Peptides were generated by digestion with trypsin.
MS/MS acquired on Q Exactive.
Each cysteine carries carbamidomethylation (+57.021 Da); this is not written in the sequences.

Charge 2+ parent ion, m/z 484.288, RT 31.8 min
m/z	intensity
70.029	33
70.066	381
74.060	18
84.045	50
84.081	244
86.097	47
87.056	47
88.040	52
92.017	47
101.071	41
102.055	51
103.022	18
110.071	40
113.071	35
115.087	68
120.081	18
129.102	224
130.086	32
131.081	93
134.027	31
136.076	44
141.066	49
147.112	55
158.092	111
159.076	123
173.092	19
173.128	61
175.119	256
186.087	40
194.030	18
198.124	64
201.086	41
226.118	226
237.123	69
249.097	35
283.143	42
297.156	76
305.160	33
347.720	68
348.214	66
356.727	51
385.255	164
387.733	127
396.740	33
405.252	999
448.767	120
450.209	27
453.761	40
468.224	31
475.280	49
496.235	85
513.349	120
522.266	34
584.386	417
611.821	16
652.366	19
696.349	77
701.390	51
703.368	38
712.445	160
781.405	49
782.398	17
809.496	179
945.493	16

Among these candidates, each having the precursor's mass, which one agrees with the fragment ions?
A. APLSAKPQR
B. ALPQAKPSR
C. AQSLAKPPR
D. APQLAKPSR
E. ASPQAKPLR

Candidate E.

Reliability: secure, 99%
Fragment matches:
* 175.119 = y1
* 385.255 = y3
* 513.349 = y4
* 584.386 = y5
* 712.445 = y6
* 356.727 = y6^2
* 809.496 = y7
* 405.252 = y7^2
* 448.767 = y8^2
* 159.076 = b2
* 158.092 = y1-NH3
* 348.214 = y6-NH3^2
* 396.740 = y7-NH3^2
* 141.066 = b2-H2O
* 131.081 = a2
* 475.280 = parent-H2O^2
* 198.124 = internal PQ-CO
* 226.118 = internal PQ
* 297.156 = internal PQA
* 70.066 = imm. P
* 84.045 = imm. Q-NH3
* 84.081 = imm. K-NH3
* 86.097 = imm. L/I
* 101.071 = imm. Q